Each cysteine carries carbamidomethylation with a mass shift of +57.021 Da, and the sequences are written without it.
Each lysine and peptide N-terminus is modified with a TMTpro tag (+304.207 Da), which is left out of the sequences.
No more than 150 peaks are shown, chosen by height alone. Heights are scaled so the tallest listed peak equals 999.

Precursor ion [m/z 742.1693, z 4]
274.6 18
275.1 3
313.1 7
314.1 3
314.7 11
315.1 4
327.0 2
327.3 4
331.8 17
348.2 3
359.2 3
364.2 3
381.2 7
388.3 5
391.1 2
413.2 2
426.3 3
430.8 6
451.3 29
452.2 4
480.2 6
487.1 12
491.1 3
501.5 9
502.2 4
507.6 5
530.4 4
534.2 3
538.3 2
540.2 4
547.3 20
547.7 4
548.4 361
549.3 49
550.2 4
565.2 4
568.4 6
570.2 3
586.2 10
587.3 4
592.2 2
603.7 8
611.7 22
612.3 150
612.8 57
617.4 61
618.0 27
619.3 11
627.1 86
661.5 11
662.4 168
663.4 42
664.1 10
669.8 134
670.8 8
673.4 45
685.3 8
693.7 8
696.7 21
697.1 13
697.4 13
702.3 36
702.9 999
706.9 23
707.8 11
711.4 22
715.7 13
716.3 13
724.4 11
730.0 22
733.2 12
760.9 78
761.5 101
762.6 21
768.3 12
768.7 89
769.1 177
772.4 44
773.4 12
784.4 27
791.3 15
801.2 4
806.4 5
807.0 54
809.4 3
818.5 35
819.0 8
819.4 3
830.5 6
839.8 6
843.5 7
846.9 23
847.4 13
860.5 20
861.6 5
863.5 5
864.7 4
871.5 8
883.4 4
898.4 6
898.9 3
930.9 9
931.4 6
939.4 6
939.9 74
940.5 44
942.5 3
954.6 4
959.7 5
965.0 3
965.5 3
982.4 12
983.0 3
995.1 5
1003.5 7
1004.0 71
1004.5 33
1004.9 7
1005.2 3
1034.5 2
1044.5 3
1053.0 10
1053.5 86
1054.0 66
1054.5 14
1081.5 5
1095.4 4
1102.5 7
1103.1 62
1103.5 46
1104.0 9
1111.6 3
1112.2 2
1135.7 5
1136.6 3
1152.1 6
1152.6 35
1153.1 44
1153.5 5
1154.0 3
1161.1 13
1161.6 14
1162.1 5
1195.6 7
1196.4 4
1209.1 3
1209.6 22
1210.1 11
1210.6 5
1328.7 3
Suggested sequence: NAEGDKPTVDGWQVVVNPK, probability 0.99
Mods: only the fixed ones
Formula: C114[13C]21H216N28[15N]6O39
Theoretical neutral mass: 2964.6491 Da
Share of listed intensity explained: 34%
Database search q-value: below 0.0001
Neutral mass: 2964.648 Da
Order not fixed by the main ion series: N1-K6, P7-T8
Explained peaks: 451.3 [y1], 452.2 [y1 isotope], 548.4 [y2], 549.3 [y2 isotope], 612.3 [b6 2+], 662.4 [y3], 663.4 [y3 isotope], 711.4 [b8 2+], 760.9 [b9 2+], 761.5 [y4], 762.6 [y4 isotope], 818.5 [b10 2+], 846.9 [b11 2+], 860.5 [y5], 861.6 [y5 isotope], 939.9 [b12 2+], 1004.0 [b13 2+], 1053.5 [b14 2+], 1103.1 [b15 2+], 1152.6 [b16 2+], 1209.6 [b17 2+]

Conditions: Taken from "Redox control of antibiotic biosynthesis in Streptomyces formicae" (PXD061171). Biological source: Streptomyces formicae. Sample details: material: whole-cell biomass; medium: SFM agar; time: 5 days growth. Protease used: trypsin. Measured on Orbitrap Eclipse (CID). MS2 resolution: low (0.5 m/z tolerance).